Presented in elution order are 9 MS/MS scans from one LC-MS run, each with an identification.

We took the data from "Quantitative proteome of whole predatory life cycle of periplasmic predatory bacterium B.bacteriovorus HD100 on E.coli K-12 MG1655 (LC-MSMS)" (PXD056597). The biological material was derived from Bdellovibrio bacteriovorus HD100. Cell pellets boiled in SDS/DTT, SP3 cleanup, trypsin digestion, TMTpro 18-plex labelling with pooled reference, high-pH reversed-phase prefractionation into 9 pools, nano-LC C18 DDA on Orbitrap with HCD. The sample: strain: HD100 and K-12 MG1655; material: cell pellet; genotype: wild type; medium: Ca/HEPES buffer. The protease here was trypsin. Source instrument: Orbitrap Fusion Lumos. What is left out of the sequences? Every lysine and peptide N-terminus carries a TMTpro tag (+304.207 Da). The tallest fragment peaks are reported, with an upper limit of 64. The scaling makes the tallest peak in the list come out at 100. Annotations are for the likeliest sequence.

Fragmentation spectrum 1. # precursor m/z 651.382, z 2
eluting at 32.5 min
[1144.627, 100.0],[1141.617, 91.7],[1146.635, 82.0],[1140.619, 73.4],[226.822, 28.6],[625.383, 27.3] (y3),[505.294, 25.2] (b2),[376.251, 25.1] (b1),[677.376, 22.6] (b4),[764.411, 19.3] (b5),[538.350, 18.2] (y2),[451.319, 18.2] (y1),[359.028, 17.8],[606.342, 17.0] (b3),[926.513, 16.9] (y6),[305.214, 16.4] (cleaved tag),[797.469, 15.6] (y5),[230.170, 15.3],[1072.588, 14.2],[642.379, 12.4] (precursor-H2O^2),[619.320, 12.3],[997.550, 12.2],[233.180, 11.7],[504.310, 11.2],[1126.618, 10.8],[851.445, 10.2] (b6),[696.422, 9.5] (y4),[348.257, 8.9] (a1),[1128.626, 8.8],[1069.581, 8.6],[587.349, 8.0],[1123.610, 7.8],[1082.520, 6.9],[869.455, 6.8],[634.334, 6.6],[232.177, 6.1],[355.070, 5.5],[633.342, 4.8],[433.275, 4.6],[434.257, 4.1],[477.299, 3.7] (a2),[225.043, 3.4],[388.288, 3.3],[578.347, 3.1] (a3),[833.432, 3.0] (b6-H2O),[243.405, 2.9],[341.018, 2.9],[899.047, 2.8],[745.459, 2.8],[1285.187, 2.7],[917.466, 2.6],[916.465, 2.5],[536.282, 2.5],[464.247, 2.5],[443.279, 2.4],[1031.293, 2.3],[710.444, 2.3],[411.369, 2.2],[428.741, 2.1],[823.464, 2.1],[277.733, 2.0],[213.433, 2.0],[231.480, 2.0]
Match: AETASSK (firm, 99%)
PTMs: only the fixed ones
Chemical formula: C43[13C]14H98N10[15N]4O19
Matched intensity: 31%

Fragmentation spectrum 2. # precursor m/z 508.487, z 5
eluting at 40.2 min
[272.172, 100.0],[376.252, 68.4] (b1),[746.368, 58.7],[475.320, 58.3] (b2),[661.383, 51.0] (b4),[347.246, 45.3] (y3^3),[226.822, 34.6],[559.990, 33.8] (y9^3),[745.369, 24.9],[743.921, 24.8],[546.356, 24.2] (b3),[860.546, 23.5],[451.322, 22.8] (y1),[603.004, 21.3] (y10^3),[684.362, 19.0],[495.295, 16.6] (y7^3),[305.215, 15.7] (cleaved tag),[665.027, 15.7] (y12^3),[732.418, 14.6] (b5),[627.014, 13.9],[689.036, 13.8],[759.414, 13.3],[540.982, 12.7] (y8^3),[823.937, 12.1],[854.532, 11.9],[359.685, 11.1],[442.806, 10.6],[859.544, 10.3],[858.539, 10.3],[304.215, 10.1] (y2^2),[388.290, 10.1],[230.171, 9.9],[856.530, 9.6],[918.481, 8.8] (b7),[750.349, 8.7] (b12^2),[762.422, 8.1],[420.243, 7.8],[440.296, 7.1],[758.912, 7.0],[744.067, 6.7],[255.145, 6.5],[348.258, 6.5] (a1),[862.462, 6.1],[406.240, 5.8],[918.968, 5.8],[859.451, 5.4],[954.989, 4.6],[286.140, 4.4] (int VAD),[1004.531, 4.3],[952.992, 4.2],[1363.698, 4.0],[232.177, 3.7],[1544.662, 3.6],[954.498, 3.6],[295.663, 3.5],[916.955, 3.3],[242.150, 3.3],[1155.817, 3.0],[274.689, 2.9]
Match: AVADAEGHAEEDKRK (firm, 99%)
PTMs: only the fixed ones
Chemical formula: C90[13C]21H183N25[15N]6O35
Matched intensity: 45%

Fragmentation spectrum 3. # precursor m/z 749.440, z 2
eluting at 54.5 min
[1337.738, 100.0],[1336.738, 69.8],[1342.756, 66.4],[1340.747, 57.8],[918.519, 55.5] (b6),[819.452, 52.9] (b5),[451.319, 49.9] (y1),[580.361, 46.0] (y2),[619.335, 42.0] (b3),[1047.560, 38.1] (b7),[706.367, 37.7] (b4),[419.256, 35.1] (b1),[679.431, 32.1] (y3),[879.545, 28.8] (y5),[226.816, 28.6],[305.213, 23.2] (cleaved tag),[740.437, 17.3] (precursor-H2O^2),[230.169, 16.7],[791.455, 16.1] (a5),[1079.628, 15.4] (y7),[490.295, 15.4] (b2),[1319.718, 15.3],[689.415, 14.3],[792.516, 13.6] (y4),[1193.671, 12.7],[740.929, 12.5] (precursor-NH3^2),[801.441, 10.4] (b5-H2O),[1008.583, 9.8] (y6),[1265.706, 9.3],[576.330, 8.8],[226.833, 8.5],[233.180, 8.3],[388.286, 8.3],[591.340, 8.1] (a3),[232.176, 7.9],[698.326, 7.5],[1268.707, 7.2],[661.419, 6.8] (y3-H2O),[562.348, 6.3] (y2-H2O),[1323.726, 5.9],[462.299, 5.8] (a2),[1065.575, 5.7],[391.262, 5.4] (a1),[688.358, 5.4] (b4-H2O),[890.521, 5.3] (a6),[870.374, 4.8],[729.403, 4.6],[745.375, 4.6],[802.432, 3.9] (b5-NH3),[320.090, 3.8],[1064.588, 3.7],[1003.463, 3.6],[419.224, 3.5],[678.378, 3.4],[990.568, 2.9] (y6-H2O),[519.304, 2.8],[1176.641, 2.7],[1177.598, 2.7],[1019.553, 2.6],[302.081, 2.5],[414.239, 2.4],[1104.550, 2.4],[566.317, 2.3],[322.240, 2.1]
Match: NAESLVEK (firm, 99%)
PTMs: only the fixed ones
Chemical formula: C53[13C]14H114N12[15N]4O21
Matched intensity: 54%

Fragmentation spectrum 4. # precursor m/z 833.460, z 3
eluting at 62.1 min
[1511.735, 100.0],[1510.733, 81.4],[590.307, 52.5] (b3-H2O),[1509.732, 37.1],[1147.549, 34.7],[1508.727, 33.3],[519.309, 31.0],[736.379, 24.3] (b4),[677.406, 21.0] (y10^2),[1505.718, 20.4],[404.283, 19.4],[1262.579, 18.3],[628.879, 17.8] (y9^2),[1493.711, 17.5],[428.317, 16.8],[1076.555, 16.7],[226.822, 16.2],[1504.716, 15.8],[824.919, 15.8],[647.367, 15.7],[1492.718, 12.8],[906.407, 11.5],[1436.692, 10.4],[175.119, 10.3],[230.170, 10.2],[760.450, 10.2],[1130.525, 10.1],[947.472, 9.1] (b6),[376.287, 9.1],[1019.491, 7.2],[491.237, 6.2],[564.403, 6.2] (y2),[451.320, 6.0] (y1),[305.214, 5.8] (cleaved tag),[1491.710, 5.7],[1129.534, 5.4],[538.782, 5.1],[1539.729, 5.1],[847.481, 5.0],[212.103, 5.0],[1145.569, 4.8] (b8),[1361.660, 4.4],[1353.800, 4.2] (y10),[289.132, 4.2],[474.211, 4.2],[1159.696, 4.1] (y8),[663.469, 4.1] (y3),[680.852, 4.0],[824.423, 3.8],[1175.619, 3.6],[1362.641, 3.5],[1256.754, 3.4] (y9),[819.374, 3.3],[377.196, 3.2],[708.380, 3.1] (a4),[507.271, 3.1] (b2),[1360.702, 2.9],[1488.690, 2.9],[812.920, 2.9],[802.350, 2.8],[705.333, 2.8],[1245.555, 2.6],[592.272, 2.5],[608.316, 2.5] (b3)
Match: SDTQPNPTPPPNADVVLK (firm, 99%)
PTMs: only the fixed ones
Chemical formula: C98[13C]14H182N24[15N]4O35
Matched intensity: 20%
Probable second peptide in the scan: VDQLSNDVNAMR (2+, m/z 833.43): y1 175.119; y3 377.196; y4 491.237; b2 519.309; b3 647.367; y6 705.333; b4 760.450; y7 819.374; b5 847.481; y8 906.407; y9 1019.491; b7 1076.555; y10 1147.549; b8 1175.619; y11 1262.579; b10 1360.702

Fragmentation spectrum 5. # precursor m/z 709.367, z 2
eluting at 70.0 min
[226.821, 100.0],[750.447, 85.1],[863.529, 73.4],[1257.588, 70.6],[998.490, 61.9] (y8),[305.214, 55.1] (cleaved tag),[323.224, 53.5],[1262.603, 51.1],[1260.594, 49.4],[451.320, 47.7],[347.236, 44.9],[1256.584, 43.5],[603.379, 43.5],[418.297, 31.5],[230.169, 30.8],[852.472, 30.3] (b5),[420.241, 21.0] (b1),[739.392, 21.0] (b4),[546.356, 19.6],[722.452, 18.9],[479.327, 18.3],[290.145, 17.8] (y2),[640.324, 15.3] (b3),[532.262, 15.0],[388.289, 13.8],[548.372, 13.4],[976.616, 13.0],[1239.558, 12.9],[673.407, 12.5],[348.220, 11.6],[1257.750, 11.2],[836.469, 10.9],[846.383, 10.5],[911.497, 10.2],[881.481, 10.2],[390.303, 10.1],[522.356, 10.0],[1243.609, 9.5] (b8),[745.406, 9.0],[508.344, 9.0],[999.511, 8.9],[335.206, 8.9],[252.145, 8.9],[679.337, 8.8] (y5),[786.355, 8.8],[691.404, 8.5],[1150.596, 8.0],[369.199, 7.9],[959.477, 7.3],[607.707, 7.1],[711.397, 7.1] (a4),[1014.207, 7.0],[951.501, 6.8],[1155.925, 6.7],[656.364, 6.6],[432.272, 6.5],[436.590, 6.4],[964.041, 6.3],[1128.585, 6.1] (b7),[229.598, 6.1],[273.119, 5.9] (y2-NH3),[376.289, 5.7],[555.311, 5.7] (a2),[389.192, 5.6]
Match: DYGVLFEDR (good, 90%)
PTMs: only the fixed ones
Chemical formula: C58[13C]7H97N13[15N]2O20
Matched intensity: 19%

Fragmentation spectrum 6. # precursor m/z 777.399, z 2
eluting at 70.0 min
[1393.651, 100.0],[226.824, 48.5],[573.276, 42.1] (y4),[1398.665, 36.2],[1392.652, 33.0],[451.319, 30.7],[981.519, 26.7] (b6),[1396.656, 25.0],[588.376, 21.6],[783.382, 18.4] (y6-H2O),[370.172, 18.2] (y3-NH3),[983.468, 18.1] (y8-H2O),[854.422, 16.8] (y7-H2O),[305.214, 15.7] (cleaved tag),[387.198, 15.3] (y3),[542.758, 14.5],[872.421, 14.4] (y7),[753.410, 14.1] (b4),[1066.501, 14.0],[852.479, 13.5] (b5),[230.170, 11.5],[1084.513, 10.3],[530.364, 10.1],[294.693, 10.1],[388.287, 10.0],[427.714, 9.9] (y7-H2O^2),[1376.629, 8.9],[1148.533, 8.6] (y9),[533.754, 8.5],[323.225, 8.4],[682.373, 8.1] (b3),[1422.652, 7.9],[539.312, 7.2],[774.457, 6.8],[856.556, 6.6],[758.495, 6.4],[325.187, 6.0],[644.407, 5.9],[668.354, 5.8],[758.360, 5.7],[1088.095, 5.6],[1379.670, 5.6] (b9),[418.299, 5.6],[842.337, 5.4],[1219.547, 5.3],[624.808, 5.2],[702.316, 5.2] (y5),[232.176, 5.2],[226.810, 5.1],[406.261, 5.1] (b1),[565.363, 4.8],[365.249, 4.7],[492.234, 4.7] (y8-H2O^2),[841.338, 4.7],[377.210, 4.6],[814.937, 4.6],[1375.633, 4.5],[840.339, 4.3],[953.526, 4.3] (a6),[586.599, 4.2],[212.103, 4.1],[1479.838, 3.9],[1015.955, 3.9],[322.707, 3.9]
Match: TFEAVEWPDR (firm, 99%)
PTMs: only the fixed ones
Chemical formula: C65[13C]7H105N15[15N]2O21
Matched intensity: 33%

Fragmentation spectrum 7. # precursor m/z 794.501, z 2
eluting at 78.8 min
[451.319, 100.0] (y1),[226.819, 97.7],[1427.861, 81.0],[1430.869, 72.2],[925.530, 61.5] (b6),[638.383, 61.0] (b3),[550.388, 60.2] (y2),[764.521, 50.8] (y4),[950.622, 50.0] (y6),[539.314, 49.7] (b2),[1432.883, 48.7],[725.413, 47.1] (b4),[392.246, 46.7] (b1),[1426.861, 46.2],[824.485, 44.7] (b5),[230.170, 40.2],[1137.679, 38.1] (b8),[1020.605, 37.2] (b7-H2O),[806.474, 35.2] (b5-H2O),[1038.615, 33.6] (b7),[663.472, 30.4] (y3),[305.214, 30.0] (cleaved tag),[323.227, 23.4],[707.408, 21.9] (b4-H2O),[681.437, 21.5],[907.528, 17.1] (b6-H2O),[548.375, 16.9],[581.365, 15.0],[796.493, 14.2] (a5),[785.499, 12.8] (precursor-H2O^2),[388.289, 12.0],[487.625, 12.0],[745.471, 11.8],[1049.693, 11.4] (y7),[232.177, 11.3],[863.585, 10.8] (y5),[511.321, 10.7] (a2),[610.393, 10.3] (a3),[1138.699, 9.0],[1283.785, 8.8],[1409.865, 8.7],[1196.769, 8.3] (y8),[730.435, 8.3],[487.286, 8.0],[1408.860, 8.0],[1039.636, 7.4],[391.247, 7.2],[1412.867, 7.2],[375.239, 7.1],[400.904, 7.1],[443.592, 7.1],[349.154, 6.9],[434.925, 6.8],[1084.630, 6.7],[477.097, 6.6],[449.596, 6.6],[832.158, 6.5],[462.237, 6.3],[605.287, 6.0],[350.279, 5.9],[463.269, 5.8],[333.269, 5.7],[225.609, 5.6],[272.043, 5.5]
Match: SFVSVTLVK (firm, 99%)
PTMs: only the fixed ones
Chemical formula: C62[13C]14H128N12[15N]4O19
Matched intensity: 57%

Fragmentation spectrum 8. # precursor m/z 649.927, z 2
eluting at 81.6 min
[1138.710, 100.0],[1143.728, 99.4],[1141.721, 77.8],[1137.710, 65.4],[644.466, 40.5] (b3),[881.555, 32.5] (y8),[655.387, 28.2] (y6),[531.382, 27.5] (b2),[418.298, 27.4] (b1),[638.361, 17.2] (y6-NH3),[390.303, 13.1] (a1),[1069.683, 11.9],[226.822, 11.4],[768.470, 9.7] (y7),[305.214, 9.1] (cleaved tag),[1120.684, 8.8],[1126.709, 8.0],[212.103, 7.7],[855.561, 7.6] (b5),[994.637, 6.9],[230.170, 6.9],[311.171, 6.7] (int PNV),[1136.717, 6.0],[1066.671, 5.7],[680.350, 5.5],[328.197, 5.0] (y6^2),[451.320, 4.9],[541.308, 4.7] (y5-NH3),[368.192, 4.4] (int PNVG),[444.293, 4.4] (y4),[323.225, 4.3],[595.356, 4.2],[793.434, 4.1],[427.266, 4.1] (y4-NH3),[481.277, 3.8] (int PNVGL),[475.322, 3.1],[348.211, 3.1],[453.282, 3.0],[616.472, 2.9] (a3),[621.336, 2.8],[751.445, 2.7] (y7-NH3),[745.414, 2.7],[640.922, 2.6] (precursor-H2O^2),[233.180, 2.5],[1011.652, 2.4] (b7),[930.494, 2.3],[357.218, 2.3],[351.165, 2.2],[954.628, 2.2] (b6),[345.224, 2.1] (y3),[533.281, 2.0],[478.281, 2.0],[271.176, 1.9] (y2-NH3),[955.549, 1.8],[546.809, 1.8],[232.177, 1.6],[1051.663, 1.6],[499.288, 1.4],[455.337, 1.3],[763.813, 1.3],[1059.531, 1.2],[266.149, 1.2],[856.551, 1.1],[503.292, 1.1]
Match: ILIPNVGLR (firm, 99%)
PTMs: only the fixed ones
Chemical formula: C54[13C]7H108N14[15N]2O14
Matched intensity: 35%

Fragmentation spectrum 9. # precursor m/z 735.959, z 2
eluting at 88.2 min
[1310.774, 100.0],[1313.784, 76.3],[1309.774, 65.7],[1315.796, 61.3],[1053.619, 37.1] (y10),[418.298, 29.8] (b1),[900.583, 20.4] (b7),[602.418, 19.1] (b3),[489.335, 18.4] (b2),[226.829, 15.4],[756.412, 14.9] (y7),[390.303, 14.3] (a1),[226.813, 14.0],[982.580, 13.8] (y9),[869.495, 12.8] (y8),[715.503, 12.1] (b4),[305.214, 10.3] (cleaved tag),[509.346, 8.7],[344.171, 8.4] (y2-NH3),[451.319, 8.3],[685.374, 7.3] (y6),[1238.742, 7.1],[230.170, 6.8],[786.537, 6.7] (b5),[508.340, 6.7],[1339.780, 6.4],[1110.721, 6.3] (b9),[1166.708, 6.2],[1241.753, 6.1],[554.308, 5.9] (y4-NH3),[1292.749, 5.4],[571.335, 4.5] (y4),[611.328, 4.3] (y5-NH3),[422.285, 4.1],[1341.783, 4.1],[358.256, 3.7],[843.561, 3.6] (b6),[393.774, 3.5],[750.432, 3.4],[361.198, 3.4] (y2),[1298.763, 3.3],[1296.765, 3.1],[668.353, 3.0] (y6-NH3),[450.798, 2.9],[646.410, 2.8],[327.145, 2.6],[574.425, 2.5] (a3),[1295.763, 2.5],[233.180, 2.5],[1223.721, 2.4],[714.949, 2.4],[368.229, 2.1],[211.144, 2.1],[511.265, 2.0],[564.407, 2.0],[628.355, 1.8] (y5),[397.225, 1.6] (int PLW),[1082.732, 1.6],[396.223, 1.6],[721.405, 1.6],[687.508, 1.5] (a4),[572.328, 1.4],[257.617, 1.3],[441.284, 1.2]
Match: IALIAGGPLWR (firm, 99%)
PTMs: only the fixed ones
Chemical formula: C64[13C]7H116N16[15N]2O15
Matched intensity: 37%